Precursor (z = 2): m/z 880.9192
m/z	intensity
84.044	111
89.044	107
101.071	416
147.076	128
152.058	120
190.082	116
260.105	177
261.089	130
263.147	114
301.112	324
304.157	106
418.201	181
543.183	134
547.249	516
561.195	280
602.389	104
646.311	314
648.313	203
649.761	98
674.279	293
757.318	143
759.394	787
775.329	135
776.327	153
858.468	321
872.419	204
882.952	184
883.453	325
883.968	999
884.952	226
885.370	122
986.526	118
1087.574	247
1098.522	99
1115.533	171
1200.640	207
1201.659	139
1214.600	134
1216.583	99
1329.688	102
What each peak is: 304.16: y2, 418.20: y3, 547.25: y4, 646.31: y5, 759.39: y6, 858.47: y7, 986.53: y8, 1087.57: y9, 1200.64: y10, 1329.69: y11, 301.11: b3, 561.20: b5, 674.28: b6, 775.33: b7, 1115.53: b10, 1214.60: b11, 543.18: b5-H2O, 757.32: b7-H2O, 885.37: b8-H2O, 1098.52: b10-NH3, 872.42: precursor-NH3++, 260.11: QM internal, 261.09: ME internal, 84.04: imm E-H2O, 101.07: imm Q
Top hit: GDQMELTQVLVENER (high, 99%)
Modifications: none
Backbone bonds with an ion: 11 of 14
Protein: DNA-directed RNA polymerase subunit beta' (rpoC, Q88QP1)
Residues: 1277-1291
Taxon: Pseudomonas putida
Order taken from the database: G1-Q3, E14-R15

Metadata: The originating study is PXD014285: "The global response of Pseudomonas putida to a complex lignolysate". Sampled organism(s): Pseudomonas putida KT2440. Experimental condition: strain: KT2440; material: cell pellet; time: 10 hours. The proteins were cleaved with trypsin. The instrument was 6550 iFunnel Q-TOF LC/MS.